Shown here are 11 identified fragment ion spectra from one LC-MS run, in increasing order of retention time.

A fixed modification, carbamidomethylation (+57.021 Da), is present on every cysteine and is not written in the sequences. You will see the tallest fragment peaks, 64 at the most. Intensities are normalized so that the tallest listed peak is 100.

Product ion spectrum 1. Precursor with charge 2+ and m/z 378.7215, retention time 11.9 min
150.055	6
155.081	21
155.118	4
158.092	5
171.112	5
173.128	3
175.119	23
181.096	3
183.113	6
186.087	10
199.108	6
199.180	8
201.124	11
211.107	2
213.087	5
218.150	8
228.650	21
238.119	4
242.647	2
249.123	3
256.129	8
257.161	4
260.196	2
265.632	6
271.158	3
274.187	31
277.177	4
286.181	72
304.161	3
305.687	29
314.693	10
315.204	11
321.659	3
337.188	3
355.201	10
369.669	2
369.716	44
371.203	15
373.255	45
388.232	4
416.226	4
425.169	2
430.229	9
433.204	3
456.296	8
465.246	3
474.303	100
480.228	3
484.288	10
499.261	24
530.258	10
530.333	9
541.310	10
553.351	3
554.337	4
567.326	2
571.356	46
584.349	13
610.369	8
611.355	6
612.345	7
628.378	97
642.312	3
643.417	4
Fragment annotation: 474.30 = y4+, 628.38 = y6+, 286.18 = y5++, 571.36 = y5+, 373.26 = y3+, 369.72 = p-H2O++, 274.19 = y2+, 305.69 = y6-H2O++, 175.12 = y1+, 228.65 = y4-H2O++, 155.08 = int GP, 201.12 = int TV, 186.09 = b3+, 314.69 = y6++, 456.30 = y4-H2O+, 256.13 = int GPT, 610.37 = y6-H2O+, 199.11 = int PT, 611.36 = y6-NH3+, 183.11 = int TV-H2O, 171.11 = int PT-CO, 158.09 = a3+, 257.16 = y2-NH3+, 277.18 = y5-H2O++, 238.12 = int GPT-H2O, 553.35 = y5-H2O+, 465.25 = b6-H2O+, 173.13 = int TV-CO, 181.10 = int PT-H2O
Top candidate: GAGPTVVR (confidence 99%)
Theoretical neutral mass: 755.4290 Da; Precursor mass error: -0.7 ppm; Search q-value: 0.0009; Neutral mass: 755.428 Da

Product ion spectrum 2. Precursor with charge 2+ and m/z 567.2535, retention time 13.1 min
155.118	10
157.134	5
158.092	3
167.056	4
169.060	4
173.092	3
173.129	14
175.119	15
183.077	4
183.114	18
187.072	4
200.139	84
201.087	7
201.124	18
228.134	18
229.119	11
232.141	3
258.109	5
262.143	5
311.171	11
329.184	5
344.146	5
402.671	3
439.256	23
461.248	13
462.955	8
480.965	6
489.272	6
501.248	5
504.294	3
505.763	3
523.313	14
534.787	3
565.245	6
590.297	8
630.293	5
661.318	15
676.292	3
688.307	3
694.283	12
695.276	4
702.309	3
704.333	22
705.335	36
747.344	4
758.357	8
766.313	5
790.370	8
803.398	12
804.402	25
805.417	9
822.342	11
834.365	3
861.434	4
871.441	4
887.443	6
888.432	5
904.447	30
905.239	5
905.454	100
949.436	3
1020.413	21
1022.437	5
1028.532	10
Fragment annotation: 1020.41 = y9+, 201.12 = a2+, 661.32 = y6+, 229.12 = b2+, 790.37 = y7+, 489.27 = y4+, 344.15 = b3+, 262.14 = y2+
Top candidate: LDDEGDNIDK (confidence 90%)
Theoretical neutral mass: 1132.4884 Da; Precursor mass error: +3.6 ppm; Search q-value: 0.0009; Neutral mass: 1132.492 Da

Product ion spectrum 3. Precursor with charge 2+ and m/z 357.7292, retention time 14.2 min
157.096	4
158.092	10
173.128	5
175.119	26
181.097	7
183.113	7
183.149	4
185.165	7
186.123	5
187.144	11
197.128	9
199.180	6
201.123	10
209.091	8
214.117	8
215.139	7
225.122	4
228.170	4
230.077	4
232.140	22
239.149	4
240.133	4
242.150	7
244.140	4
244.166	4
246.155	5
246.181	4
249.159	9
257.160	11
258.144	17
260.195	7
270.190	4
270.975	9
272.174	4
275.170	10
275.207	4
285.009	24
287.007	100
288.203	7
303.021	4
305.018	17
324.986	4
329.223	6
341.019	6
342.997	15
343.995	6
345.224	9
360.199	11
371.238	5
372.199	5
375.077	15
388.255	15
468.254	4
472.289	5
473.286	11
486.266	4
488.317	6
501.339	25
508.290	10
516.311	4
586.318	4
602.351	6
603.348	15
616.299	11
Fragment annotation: 501.34 = y4+, 258.14 = y2-NH3+, 388.26 = y3+, 257.16 = y2-H2O+, 275.17 = y2+, 214.12 = b3+, 329.22 = y6++, 186.12 = a3+
Top candidate: GGVLIQK (confidence 90%)
Theoretical neutral mass: 713.4436 Da; Precursor mass error: +0.4 ppm; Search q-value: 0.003; Neutral mass: 713.444 Da

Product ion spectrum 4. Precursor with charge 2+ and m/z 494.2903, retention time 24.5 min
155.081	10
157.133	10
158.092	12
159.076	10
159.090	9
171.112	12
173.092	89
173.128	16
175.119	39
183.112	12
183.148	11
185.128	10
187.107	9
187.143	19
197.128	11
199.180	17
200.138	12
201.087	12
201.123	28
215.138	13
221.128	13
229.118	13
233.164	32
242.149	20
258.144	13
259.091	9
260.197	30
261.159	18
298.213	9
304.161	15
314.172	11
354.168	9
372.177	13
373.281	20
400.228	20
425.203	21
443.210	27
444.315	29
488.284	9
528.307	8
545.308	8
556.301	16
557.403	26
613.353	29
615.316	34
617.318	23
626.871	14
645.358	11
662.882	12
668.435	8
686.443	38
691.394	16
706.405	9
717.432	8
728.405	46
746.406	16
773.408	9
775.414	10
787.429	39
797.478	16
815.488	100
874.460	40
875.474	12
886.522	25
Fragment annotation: 815.49 = y7+, 173.09 = b2+, 686.44 = y6+, 260.20 = y2+, 444.32 = y4+, 443.21 = int AEEI, 557.40 = y5+, 886.52 = y8+, 373.28 = y3+, 797.48 = y7-H2O+, 372.18 = int EEI, 314.17 = int EIA, 155.08 = b2-H2O+, 298.21 = int IAL, 354.17 = int EEI-H2O, 668.44 = y6-H2O+
Top candidate: TAEEIALLK (confidence 99%)
Theoretical neutral mass: 986.5648 Da; Precursor mass error: +1.2 ppm; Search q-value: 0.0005; Neutral mass: 986.566 Da

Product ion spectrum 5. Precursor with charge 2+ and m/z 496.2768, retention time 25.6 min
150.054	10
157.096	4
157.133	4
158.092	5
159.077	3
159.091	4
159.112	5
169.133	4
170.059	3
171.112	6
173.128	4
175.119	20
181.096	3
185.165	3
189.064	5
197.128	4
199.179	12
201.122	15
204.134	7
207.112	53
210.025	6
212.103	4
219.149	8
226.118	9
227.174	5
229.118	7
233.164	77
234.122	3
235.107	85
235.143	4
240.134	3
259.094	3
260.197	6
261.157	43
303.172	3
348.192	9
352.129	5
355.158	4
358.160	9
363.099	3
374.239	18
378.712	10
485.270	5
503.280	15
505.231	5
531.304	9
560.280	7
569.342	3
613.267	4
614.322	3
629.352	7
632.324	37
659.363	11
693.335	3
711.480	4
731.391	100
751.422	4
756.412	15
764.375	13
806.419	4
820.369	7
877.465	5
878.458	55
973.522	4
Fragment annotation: 731.39 = b6+, 233.16 = a2+, 878.46 = y8+, 261.16 = b2+, 632.32 = y6+, 374.24 = y4+, 201.12 = int VE-CO, 503.28 = y5+, 358.16 = int VEE, 204.13 = y2+, 229.12 = int VE, 171.11 = int LG, 505.23 = int FVEE, 485.27 = y5-H2O+, 614.32 = y6-H2O+
Top candidate: IFVEELGGK (confidence 99%)
Theoretical neutral mass: 990.5386 Da; Precursor mass error: +0.5 ppm; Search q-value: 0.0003; Neutral mass: 990.539 Da

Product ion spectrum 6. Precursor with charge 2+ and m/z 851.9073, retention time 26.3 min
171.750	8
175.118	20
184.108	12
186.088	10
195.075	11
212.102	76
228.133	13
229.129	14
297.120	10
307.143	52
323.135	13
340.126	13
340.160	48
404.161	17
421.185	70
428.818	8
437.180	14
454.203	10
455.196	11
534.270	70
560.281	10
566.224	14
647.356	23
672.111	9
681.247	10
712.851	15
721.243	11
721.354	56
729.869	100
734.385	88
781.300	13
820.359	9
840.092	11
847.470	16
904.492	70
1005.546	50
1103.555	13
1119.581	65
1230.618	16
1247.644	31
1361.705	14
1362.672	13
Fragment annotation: 729.87 = y13++, 734.39 = y6+, 212.10 = int PN, 421.19 = y3+, 534.27 = y4+, 904.49 = y8+, 1119.58 = y10+, 721.35 = y13-NH3++, 307.14 = y2+, 1005.55 = y9+, 340.16 = int PNQ, 1247.64 = y11+, 647.36 = y5+, 404.16 = y3-NH3+, 1230.62 = y11-NH3+, 847.47 = y7+, 566.22 = b5-H2O+, 228.13 = int LN, 184.11 = int PN-CO, 454.20 = int PNQN, 681.25 = b6-NH3+
Top candidate: EDPNQNTGISILNCK (confidence 99%)
Theoretical neutral mass: 1701.7992 Da; Precursor mass error: +0.5 ppm; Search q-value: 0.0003; Neutral mass: 1701.800 Da

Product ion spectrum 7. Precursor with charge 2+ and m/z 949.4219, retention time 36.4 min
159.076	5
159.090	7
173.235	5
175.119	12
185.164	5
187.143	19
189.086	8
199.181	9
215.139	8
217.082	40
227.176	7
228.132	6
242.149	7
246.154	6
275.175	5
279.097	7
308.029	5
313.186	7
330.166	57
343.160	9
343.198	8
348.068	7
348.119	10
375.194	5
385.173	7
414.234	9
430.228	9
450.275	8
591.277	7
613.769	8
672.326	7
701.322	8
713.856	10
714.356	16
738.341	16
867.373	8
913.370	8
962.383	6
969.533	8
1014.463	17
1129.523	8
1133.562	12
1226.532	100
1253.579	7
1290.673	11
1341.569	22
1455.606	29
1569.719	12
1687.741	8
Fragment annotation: 1226.53 = y10+, 330.17 = b3+, 217.08 = b2+, 1455.61 = y12+, 1341.57 = y11+, 1014.46 = y8+, 738.34 = y6+, 175.12 = y1+, 199.18 = int LL-CO, 343.16 = int LND, 867.37 = y7+, 613.77 = y10++, 189.09 = a2+, 227.18 = int LL, 672.33 = b6+, 591.28 = y5+, 246.15 = y2+, 228.13 = int LN, 375.19 = y3+
Top candidate: SELLNDPDFEFTDEAR (confidence 99%)
Theoretical neutral mass: 1896.8378 Da; Precursor mass error: -4.5 ppm; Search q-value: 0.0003; Neutral mass: 1896.829 Da

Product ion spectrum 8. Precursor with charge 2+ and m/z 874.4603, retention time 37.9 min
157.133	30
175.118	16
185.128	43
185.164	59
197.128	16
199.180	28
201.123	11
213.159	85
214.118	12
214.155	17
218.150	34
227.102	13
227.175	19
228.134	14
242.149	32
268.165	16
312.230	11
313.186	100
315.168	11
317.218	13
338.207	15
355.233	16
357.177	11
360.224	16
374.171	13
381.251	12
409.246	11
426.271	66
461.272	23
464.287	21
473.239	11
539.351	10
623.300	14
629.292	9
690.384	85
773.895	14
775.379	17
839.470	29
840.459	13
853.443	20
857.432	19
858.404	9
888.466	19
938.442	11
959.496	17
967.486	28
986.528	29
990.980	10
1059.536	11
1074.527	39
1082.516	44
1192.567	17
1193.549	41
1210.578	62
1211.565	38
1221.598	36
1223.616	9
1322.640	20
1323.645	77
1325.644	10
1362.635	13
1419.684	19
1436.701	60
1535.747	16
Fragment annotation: 213.16 = b2+, 426.27 = b4+, 1436.70 = y12+, 185.16 = a2+, 1074.53 = y9+, 1221.60 = y10+, 1322.64 = y11+, 1419.68 = y12-NH3+, 888.47 = y7+, 959.50 = y8+, 775.38 = y6+, 1535.75 = y13+, 312.23 = b3+, 315.17 = int VNT, 409.25 = b4-NH3+
Top candidate: VLVNTFDALEQEELK (confidence 99%)
Theoretical neutral mass: 1746.9040 Da; Precursor mass error: +1.2 ppm; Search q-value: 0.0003; Neutral mass: 1746.906 Da

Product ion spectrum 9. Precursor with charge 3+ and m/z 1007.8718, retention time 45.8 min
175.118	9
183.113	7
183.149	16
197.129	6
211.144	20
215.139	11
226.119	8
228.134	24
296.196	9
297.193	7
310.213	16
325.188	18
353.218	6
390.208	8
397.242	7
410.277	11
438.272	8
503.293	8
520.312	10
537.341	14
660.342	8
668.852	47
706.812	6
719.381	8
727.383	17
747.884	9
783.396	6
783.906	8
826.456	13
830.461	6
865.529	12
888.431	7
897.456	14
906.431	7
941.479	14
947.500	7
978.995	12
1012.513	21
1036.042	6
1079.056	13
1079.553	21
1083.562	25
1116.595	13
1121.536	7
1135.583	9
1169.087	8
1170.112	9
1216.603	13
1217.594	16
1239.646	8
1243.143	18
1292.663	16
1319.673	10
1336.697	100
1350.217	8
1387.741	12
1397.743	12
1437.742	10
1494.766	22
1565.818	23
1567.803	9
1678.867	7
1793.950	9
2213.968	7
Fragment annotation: 1336.70 = y13+, 668.85 = y13++, 1083.56 = y10+, 228.13 = b2+, 1565.82 = y16+, 1494.77 = y15+, 1012.51 = y9+, 1079.55 = y21++ 13C, 211.14 = int PL, 1243.14 = y24++, 325.19 = b3+, 727.38 = y6+, 1292.66 = y25++, 183.15 = int PL-CO, 310.21 = int PLV, 537.34 = b5+, 941.48 = y8+, 897.46 = y18++, 1079.06 = y21++, 826.46 = y7+, 1397.74 = y27++, 979.00 = y19++, 865.53 = b8+, 410.28 = a4+, 1437.74 = y14+, 520.31 = b5-NH3+, 1319.67 = y13-NH3+, 1135.58 = y22++, 747.88 = y15++, 175.12 = y1+, 438.27 = b4+, 719.38 = y14++, 1239.65 = y12+, 660.34 = y13-NH3++, 503.29 = y4+, 390.21 = y3+, 1678.87 = y17+, 297.19 = a3+, 397.24 = int PLVS, 783.40 = y16++
Top candidate: LNPLVSQLSLYDIAGTPGVAADVSHINTR (confidence 99%)
Theoretical neutral mass: 3020.5931 Da; Precursor mass error: +0.2 ppm; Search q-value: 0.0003; Neutral mass: 3020.594 Da

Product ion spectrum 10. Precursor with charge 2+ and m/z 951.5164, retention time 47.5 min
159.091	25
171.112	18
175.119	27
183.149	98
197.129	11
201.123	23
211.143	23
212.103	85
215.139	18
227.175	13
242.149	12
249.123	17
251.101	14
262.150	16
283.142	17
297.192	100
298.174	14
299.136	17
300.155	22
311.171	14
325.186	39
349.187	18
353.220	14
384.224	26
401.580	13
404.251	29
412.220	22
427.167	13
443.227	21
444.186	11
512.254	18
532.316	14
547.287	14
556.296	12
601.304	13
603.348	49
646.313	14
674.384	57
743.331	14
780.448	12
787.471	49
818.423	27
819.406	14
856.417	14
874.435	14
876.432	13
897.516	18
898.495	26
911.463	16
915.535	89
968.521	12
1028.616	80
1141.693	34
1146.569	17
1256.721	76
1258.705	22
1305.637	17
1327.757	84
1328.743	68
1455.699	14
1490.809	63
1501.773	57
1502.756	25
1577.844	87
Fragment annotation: 297.19 = a4+, 183.15 = int PI-CO, 915.54 = y9+, 1577.84 = y15+, 212.10 = b3+, 1327.76 = y13+, 1028.62 = y10+, 1256.72 = y12+, 1490.81 = y14+, 674.38 = y7+, 603.35 = y6+, 787.47 = y8+, 325.19 = b4+, 1141.69 = y11+, 404.25 = y4+, 898.50 = y9-NH3+, 384.22 = a5+, 201.12 = int IS, 211.14 = int PI, 412.22 = b5+, 300.16 = int ADL, 897.52 = y9-H2O+, 171.11 = int AV, 298.17 = int PIS, 251.10 = int SY, 856.42 = b9-H2O+, 532.32 = y5+, 874.44 = b9+, 646.31 = b7+, 743.33 = b8-H2O+, 227.18 = int LI, 242.15 = int IQ
Top candidate: GGPISYADLIQLAAQSAVK (confidence 99%)
Theoretical neutral mass: 1901.0258 Da; Precursor mass error: -4.0 ppm; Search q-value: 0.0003; Neutral mass: 1901.018 Da

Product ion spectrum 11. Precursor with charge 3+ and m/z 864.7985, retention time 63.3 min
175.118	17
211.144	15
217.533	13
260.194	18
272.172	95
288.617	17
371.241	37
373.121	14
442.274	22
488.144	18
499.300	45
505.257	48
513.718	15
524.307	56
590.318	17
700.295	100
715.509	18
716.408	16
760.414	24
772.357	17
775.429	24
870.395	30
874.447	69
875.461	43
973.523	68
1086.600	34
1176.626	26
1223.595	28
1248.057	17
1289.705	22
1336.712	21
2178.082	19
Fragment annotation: 700.30 = int PCDDLV, 272.17 = y2+, 874.45 = y8+, 973.52 = y9+, 524.31 = int PLVVD, 499.30 = y5+, 371.24 = y3+, 1086.60 = y10+, 870.40 = b8+, 760.41 = y7+, 442.27 = y4+, 488.14 = int PCDD, 175.12 = y1+, 211.14 = int PL
Top candidate: AVPCDDLVPLVVDLLVNNFGAVPR (confidence 90%)
Theoretical neutral mass: 2591.3781 Da; Precursor mass error: -1.7 ppm; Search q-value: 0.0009; Neutral mass: 2591.374 Da

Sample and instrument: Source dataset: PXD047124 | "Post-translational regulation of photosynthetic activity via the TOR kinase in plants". Sample: Nicotiana benthamiana. Experimental condition: material: leaf; treatment: biotin labelling; time: 30 min; extract: streptavidin enrichment of biotinylated proteins. The proteins had been digested by trypsin. Spectra were acquired by HCD fragmentation; the instrument was Q Exactive.